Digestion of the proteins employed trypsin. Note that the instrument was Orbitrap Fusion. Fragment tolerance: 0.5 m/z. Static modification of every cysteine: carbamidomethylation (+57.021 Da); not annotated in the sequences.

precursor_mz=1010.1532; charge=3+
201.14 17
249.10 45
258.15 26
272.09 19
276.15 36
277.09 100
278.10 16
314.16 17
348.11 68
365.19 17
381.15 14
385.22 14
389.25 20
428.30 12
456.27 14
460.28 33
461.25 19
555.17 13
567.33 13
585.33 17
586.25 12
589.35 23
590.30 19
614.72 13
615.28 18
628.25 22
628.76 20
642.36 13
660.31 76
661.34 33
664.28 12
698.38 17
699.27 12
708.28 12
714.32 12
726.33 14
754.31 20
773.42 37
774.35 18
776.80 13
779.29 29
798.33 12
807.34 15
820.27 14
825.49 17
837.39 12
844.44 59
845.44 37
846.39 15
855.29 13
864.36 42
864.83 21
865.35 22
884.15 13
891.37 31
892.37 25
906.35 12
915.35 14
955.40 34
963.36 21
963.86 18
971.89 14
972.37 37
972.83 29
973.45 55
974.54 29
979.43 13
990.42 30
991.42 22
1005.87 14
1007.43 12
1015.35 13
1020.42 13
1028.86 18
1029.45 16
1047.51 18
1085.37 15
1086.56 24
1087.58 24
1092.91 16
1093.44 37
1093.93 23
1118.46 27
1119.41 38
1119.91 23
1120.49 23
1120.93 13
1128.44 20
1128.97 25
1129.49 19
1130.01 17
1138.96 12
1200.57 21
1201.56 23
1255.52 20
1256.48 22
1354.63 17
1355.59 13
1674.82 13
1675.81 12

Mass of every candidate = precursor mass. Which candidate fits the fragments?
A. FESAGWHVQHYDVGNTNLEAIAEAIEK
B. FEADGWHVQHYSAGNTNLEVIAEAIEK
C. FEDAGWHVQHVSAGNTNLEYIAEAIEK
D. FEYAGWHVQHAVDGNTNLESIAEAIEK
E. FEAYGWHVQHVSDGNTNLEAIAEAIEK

(E)

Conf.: 99%
Ions assigned:
ion	m/z
a(2)	249.10
y(2)-H2O	258.15
y(2)	276.15
b(2)	277.09
b(3)	348.11
y(3)	389.25
y(4)	460.28
y(5)	589.35
b(10)²⁺	628.25
y(6)	660.31
y(6) iso1	661.34
y(13)²⁺	708.28
a(6)	726.33
b(6)	754.31
y(7)	773.42
y(7) iso1	774.35
b(13)²⁺	779.29
b(14)-H2O²⁺	798.33
b(14)²⁺	807.34
y(8)	844.44
y(8) iso1	845.44
b(15)²⁺	864.36
b(7)	891.37
b(16)²⁺	915.35
b(17)²⁺	971.89
y(9)	973.45
y(9) iso1	974.54
b(8)	990.42
b(8) iso1	991.42
y(10)	1086.56
b(19)²⁺	1093.44
b(9)	1118.46
b(20)-H2O²⁺	1119.41
b(20)²⁺	1128.44
y(11)	1200.57
b(10)	1255.52
b(11)	1354.63
b(11) iso1	1355.59
y(16)	1674.82
y(16) iso1	1675.81